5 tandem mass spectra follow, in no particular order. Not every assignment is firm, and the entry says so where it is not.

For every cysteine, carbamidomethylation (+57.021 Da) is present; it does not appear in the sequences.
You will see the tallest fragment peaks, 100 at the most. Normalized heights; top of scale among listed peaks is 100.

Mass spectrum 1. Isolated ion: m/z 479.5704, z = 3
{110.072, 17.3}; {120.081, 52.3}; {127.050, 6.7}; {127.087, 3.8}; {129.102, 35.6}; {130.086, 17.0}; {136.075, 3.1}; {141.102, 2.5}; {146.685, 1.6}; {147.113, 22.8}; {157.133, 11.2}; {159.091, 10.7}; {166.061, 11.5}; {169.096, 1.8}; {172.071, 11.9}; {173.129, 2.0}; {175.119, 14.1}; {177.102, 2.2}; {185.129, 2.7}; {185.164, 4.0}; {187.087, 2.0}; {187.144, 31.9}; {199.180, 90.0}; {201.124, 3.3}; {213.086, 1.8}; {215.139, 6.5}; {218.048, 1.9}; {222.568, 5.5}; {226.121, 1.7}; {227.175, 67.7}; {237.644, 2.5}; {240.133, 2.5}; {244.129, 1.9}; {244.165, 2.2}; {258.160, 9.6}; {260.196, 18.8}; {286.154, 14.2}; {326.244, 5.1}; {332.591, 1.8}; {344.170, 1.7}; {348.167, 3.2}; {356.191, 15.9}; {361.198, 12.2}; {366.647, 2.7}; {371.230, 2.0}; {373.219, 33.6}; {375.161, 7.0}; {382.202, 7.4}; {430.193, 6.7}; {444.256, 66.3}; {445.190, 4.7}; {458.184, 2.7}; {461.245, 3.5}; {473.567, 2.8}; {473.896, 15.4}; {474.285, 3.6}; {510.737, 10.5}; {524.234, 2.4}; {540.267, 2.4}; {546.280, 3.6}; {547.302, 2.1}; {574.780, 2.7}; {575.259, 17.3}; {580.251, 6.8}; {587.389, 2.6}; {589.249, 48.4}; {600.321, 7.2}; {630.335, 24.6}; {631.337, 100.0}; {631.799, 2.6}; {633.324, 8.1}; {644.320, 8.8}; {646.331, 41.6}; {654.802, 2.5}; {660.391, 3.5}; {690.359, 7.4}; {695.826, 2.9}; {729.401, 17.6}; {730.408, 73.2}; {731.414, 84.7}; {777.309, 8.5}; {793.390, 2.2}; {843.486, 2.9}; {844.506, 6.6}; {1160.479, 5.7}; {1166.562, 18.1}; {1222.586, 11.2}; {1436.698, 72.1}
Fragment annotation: no assignments
Proposed peptides: no confident match

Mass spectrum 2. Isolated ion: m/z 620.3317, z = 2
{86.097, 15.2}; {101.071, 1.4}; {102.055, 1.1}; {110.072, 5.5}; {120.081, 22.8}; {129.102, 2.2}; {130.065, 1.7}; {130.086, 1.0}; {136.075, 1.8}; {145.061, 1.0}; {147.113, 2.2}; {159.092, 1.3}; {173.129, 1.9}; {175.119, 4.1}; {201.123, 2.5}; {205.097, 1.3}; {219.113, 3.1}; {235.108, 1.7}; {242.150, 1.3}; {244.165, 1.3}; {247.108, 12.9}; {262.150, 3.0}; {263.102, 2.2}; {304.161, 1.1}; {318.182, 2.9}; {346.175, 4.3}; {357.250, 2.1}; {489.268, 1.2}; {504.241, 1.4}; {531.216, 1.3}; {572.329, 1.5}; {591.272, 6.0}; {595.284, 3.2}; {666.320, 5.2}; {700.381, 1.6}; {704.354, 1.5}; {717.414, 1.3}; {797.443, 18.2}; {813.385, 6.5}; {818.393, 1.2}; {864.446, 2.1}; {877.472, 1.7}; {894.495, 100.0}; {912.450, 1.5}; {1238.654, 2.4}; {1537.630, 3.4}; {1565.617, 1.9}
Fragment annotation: 86.10 [imm(L/I)], 101.07 [imm(Q)], 110.07 [imm(H)], 120.08 [imm(F)], 175.12 [y1], 219.11 [a2], 247.11 [b2], 318.18 [a3], 346.18 [b3], 572.33 [y4], 700.38 [y5], 797.44 [y6], 877.47 [y7-NH3], 894.50 [y7]
Proposed peptides:
#1 [Formyl]-AFVPPQHFIR, fair, 80%
#2 none of these, speculative, 20%

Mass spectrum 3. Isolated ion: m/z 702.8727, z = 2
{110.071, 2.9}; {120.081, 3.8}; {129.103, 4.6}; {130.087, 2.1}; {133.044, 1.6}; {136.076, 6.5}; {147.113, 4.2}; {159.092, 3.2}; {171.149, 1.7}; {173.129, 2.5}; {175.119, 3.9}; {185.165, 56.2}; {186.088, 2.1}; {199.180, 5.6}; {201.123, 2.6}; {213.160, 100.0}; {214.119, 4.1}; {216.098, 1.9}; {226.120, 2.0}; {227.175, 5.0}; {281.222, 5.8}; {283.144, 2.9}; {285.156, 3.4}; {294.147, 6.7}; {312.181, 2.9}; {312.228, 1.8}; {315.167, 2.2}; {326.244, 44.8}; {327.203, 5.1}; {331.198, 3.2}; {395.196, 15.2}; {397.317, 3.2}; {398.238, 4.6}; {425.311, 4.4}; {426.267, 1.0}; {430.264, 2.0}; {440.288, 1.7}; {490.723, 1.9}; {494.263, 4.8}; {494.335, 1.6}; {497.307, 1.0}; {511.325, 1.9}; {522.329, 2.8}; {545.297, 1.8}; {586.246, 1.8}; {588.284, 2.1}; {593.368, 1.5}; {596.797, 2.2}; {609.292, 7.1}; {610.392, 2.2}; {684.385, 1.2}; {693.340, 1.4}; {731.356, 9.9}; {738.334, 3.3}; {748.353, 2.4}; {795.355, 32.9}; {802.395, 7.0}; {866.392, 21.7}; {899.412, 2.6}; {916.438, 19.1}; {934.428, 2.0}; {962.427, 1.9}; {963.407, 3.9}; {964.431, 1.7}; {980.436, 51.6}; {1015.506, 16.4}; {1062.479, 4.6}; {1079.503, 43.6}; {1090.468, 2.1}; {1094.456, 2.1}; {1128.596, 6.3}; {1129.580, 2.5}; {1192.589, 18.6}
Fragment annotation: 129.10 [y1-H2O], 130.09 [y1-NH3], 147.11 [y1], 173.13 [int. VT-CO], 185.17 [a2], 186.09 [int. NA], 199.18 [int. LI-CO], 201.12 [int. VT], 213.16 [b2], 214.12 [int. VN], 227.18 [int. LI], 285.16 [int. VNA], 294.15 [y2], 326.24 [b3], 327.20 [int. IVN], 331.20 [y3-CH4SO], 395.20 [y3], 397.32 [a4], 398.24 [int. IVNA], 425.31 [b4], 430.26 [y4-CH4SO], 440.29 [int. LIVN], 490.72 [y9++], 494.26 [y4], 522.33 [b5-NH3], 545.30 [y5-CH4SO], 588.28 [y11-NH3++], 593.37 [b6-NH3], 596.80 [y11++], 609.29 [y5], 610.39 [b6], 731.36 [y7-CH4SO], 738.33 [y6], 795.36 [y7], 802.40 [y8-CH4SO], 866.39 [y8], 916.44 [y9-CH4SO], 962.43 [y9-H2O], 963.41 [y9-NH3], 980.44 [y9], 1015.51 [y10-CH4SO], 1062.48 [y10-NH3], 1079.50 [y10], 1128.60 [y11-CH4SO], 1192.59 [y11]
Proposed peptides:
#1 VLIVNAGEDVTM[Oxidation]K, firm, 99%
Calculated monoisotopic mass: 1403.7330 Da | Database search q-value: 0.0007

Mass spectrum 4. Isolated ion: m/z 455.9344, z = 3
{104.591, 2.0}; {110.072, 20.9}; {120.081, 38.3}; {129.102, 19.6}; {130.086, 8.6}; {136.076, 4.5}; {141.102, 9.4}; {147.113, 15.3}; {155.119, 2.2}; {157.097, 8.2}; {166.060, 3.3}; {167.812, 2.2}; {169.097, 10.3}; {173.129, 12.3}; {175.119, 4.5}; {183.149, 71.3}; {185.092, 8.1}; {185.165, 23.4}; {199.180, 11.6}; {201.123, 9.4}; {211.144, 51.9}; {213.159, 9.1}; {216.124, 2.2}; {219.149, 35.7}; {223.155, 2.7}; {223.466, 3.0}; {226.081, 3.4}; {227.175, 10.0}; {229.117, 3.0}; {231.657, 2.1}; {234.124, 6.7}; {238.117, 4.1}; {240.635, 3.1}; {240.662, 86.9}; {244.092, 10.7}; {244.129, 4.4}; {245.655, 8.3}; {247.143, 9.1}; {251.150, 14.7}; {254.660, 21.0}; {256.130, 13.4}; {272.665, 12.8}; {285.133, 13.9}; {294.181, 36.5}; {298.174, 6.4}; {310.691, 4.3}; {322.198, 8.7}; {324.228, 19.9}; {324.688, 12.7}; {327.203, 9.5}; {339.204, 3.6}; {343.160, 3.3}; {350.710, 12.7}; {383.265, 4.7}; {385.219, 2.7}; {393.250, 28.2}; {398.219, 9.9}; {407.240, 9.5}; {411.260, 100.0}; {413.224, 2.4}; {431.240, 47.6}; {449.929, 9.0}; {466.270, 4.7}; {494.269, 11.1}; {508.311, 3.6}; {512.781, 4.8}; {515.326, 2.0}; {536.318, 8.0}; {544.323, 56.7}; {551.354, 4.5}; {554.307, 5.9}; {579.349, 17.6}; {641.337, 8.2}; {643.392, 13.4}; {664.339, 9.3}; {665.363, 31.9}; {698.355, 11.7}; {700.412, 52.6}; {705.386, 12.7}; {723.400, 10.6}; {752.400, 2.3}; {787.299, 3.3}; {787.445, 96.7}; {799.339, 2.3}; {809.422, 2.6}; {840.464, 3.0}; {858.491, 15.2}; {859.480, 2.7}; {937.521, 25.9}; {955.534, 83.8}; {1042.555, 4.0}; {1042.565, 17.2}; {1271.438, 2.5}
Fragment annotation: 110.07 [imm(H)], 120.08 [imm(F)], 129.10 [y1-H2O], 130.09 [y1-NH3], 141.10 [int. PA-CO], 147.11 [y1], 157.10 [int. GV], 169.10 [int. PA], 173.13 [int. LS-CO], 183.15 [a2], 185.09 [int. SP], 185.17 [int. VI-CO], 199.18 [int. LL-CO], 201.12 [int. LS], 211.14 [b2], 213.16 [int. VI], 216.12 [y3++], 223.16 [int. IH-CO], 227.18 [int. LL], 238.12 [int. SPA-H2O], 244.13 [int. SGV], 251.15 [int. IH], 256.13 [int. SPA], 272.67 [y4++], 285.13 [int. HF], 294.18 [y2], 298.17 [int. LSP], 322.20 [y5++], 324.23 [b3], 343.16 [int. SPAS], 350.71 [y6++], 383.27 [a4], 385.22 [y7-H2O++], 393.25 [b4-H2O], 398.22 [int. IHF], 407.24 [int. GVIH], 411.26 [b4], 431.24 [y3], 449.93 [parent-H2O+++], 508.31 [b5], 512.78 [y10-H2O++], 544.32 [y4], 551.35 [a6], 579.35 [b6], 643.39 [y5], 700.41 [y6], 705.39 [b8-H2O], 723.40 [b8], 787.45 [y7], 840.46 [y8-H2O], 858.49 [y8], 937.52 [y9-H2O], 955.53 [y9], 1042.57 [y10]
Proposed peptides:
#1 PLLSPASGVIHFK, tentative, 50%
#2 PLISPASGVIHFK, tentative, 50%

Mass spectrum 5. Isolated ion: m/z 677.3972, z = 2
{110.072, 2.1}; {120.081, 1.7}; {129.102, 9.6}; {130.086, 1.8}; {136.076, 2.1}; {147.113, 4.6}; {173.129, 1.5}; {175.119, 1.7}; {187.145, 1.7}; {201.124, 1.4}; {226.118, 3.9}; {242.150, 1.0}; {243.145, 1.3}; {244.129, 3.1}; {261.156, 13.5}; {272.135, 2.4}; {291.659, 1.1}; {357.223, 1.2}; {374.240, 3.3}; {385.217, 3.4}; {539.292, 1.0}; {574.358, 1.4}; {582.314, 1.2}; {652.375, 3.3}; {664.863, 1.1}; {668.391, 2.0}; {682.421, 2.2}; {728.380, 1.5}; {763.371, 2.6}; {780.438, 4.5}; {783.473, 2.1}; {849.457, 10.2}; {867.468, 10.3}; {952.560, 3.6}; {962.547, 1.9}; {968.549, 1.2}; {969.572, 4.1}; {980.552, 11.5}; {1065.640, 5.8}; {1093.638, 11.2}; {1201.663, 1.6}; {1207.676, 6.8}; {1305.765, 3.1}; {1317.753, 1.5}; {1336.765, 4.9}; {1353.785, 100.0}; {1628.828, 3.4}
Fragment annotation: 129.10 [y1-H2O], 130.09 [y1-NH3], 147.11 [y1], 173.13 [int. SL-CO], 201.12 [int. SL], 242.15 [int. IQ], 243.15 [y2-H2O], 244.13 [y2-NH3], 261.16 [y2], 272.14 [b2], 357.22 [a3], 374.24 [y3], 385.22 [b3], 539.29 [b5], 574.36 [y5], 652.38 [b6], 668.39 [parent-H2O++], 780.44 [b7], 849.46 [b8-H2O], 867.47 [b8], 952.56 [a9], 962.55 [b9-H2O], 969.57 [y9], 980.55 [b9], 1065.64 [y10-NH3], 1093.64 [b10], 1207.68 [b11], 1353.79 [parent]
Proposed peptides:
#1 [Formyl]-SRIPGIQSLINK, tentative, 45%
#2 S[Formyl]RIPGIQSLINK, tentative, 45%
#3 none of these, speculative, 10%

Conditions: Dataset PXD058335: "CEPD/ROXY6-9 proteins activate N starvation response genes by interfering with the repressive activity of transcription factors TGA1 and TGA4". The sample was prepared from Arabidopsis thaliana. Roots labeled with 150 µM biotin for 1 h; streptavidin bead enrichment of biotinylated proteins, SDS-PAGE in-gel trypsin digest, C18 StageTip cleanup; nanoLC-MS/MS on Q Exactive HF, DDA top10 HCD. The peptides come from proteins digested with trypsin. Acquired on Q Exactive HF. Note that fragments of known charge are reported as if singly charged.